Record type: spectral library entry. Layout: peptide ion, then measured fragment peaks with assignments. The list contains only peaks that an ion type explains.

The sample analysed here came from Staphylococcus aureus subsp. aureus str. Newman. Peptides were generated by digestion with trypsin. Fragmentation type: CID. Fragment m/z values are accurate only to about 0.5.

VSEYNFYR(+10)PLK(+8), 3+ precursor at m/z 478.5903
187.1|3 b2
469.6|10 y7-H2O 2+ or y7-NH3 2+
560.0|11 y8 2+
615.5|3 y9-H2O 2+
624.2|60 y9 2+
658.9|9 y10-H2O 2+
667.9|100 y10 2+
Confidence: 98%